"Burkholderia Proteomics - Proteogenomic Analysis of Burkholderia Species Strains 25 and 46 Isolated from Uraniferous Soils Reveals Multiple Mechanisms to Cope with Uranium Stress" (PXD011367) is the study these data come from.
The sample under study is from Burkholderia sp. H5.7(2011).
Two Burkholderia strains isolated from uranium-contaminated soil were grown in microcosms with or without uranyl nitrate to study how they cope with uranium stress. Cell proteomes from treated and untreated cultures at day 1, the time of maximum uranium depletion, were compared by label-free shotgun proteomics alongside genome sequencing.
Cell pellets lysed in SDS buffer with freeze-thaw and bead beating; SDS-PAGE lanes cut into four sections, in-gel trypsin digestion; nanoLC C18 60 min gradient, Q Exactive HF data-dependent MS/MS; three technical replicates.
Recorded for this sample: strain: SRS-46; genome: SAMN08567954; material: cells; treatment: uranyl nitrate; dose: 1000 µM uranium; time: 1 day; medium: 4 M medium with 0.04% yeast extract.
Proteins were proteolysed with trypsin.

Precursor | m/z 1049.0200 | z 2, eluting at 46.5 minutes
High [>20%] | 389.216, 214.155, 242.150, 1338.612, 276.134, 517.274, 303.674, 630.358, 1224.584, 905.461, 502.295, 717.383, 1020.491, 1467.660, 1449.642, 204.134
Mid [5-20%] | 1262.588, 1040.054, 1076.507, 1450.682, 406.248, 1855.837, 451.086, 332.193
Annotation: 204.134 (y2 +GK), 332.193 (y3 +Q), 502.295 (y5 +LG), 717.383 (y8 +SGA), 905.461 (y10 +ST), 1020.491 (y11 +D), 1224.584 (y13 +GF), 1338.612 (y14 +N), 1855.837 (y18), 242.150 (b2 +(+57.02)-AI), 389.216 (b3 +F), 517.274 (b4 +Q), 630.358 (b5 +L), 1467.660 (b13), 1449.642 (b13-H2O), 214.155 (a2), 276.134 (int(FQ))
Top candidate: (+57.02)-AIFQLENGFDSTSGALGQGK
Probability: 65%
Observed mass: 2096.025 Da